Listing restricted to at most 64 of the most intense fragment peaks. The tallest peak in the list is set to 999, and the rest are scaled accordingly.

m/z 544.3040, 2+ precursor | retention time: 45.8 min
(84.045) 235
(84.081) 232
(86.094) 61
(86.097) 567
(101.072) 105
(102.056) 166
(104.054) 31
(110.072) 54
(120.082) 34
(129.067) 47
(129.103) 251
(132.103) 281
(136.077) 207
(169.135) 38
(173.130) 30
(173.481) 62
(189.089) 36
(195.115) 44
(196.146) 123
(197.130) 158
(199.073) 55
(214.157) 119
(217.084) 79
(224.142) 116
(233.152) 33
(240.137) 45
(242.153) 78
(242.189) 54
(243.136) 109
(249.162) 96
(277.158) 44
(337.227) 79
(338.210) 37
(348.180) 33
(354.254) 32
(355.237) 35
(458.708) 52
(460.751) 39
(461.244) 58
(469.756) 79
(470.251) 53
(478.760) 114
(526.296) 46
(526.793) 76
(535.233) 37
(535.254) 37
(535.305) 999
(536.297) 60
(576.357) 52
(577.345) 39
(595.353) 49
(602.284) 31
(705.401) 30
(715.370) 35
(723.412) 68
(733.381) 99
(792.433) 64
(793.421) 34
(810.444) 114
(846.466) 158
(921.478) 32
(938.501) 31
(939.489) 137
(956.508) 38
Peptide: QLLKEQSEL
Chance of being right: 0.99
Modified residues: none
Calculated mass: 1086.5921 Da
Error: +1.2 ppm
Bond coverage: 4 of 8
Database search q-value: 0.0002
Source protein: Conserved oligomeric Golgi complex subunit 3 (COG3, Q96JB2)
Neutral mass: 1086.593 Da
Explained peaks:
(84.045) 235 = imm. E-H2O
(84.081) 232 = imm. K-NH3
(86.094) 61 = ?
(86.097) 567 = imm. L/I
(101.072) 105 = a1+
(102.056) 166 = imm. E
(104.054) 31 = ?
(110.072) 54 = ?
(120.082) 34 = ?
(129.067) 47 = ?
(129.103) 251 = ?
(132.103) 281 = y1+
(136.077) 207 = ?
(169.135) 38 = ?
(173.130) 30 = ?
(173.481) 62 = ?
(189.089) 36 = internal SE-CO
(195.115) 44 = ?
(196.146) 123 = ?
(197.130) 158 = ?
(199.073) 55 = internal SE-H2O
(214.157) 119 = a2+
(217.084) 79 = internal SE
(224.142) 116 = b2-H2O+
(233.152) 33 = ?
(240.137) 45 = ?
(242.153) 78 = b2+
(242.189) 54 = internal LK
(243.136) 109 = y2-H2O+
(249.162) 96 = ?
(277.158) 44 = ?
(337.227) 79 = b3-H2O+
(338.210) 37 = b3-NH3+
(348.180) 33 = y3+
(354.254) 32 = ?
(355.237) 35 = b3+
(458.708) 52 = ?
(460.751) 39 = ?
(461.244) 58 = ?
(469.756) 79 = b8-H2O++
(470.251) 53 = b8-NH3++
(478.760) 114 = b8++
(526.296) 46 = ?
(526.793) 76 = ?
(535.233) 37 = ?
(535.254) 37 = ?
(535.305) 999 = prec-H2O++
(536.297) 60 = ?
(576.357) 52 = ?
(577.345) 39 = ?
(595.353) 49 = b5-NH3+
(602.284) 31 = ?
(705.401) 30 = ?
(715.370) 35 = y6-H2O+
(723.412) 68 = b6-NH3+
(733.381) 99 = y6+
(792.433) 64 = ?
(793.421) 34 = ?
(810.444) 114 = b7-NH3+
(846.466) 158 = y7+
(921.478) 32 = ?
(938.501) 31 = b8-H2O+
(939.489) 137 = b8-NH3+
(956.508) 38 = b8+

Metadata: Sample species: Homo sapiens. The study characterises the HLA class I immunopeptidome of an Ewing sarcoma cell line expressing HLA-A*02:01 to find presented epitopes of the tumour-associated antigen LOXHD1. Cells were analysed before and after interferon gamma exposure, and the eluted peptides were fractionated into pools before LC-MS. The sample: run type: fraction series; strain: SK-N-MC expressing HLA-A*02:01; material: cells; health: Ewing sarcoma; treatment: interferon gamma; dose: 100 IU/mL; time: 24 h; extract: HLA class I peptides (bb7.2 immunoprecipitation); fraction: 6. No enzymatic digestion preceded the measurement of these peptides. Recorded with HCD fragmentation (instrument: Orbitrap Fusion).